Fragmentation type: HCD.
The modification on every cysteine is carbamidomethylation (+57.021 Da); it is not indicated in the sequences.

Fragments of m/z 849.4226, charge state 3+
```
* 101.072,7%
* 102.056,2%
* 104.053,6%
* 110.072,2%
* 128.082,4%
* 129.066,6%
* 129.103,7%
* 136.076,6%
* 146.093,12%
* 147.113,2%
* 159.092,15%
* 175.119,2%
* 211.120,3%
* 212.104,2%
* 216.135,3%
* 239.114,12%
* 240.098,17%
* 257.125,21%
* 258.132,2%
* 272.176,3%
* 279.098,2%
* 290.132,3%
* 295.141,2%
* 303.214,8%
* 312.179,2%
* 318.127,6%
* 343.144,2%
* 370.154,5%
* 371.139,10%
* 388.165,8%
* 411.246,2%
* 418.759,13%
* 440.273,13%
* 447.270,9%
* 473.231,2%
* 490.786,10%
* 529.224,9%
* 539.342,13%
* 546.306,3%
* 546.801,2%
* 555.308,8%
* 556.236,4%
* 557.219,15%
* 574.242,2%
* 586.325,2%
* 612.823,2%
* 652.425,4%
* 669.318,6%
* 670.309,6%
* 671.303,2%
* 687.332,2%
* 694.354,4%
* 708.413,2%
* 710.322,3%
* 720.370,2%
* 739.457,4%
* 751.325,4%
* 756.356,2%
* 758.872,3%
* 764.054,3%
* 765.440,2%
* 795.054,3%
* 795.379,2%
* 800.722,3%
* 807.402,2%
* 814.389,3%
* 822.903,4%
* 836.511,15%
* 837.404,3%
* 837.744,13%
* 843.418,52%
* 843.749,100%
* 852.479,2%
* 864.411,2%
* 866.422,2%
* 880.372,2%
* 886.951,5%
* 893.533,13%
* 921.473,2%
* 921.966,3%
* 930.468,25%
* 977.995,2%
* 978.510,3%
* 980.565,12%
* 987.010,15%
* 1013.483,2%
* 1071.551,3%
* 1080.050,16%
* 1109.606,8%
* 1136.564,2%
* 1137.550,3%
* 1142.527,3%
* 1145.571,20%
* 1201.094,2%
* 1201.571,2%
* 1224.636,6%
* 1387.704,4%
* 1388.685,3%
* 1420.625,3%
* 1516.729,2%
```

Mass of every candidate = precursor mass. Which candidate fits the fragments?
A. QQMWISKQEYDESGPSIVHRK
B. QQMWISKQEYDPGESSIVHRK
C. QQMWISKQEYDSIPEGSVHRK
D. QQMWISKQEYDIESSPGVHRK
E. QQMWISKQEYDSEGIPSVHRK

Answer: A (QQMWISKQEYDESGPSIVHRK). Matched b and y ion counts: 30 for A, 24 for B, 22 for C, 22 for D and 26 for E.

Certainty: 99%
Interpreted peaks: 147.11 y1, 303.21 y2, 440.27 y3, 539.34 y4, 652.43 y5, 739.46 y6, 836.51 y7, 418.76 y7++, 893.53 y8, 447.27 y8++, 980.57 y9, 490.79 y9++, 1109.61 y10, 555.31 y10++, 1224.64 y11, 612.82 y11++, 1387.70 y12, 694.35 y12++, 1516.73 y13, 758.87 y13++, 822.90 y14++, 886.95 y15++, 930.47 y16++, 987.01 y17++, 1080.05 y18++, 720.37 y18+++, 1145.57 y19++, 764.05 y19+++, 257.13 b2, 388.17 b3, 574.24 b4, 687.33 b5, 129.10 y1-H2O, 546.31 y10-H2O++, 814.39 y14-NH3++, 978.00 y17-H2O++, 1136.56 y19-H2O++, 1201.09 y20-NH3++, 239.11 b2-H2O, 240.10 b2-NH3, 370.15 b3-H2O, 371.14 b3-NH3, 556.24 b4-H2O, 557.22 b4-NH3, 669.32 b5-H2O, 670.31 b5-NH3, 756.36 b6-H2O, 1013.48 b8-NH3, 1142.53 b9-NH3, 1420.63 b11-NH3, 710.32 b11-H2O++, 101.07 a1, 843.42 precursor-H2O+++, 843.75 precursor-NH3+++, 216.14 SK internal, 279.10 YD internal, 290.13 MW-CO internal, 318.13 MW internal, 102.06 imm E, 104.05 imm M, 110.07 imm H, 136.08 imm Y, 159.09 imm W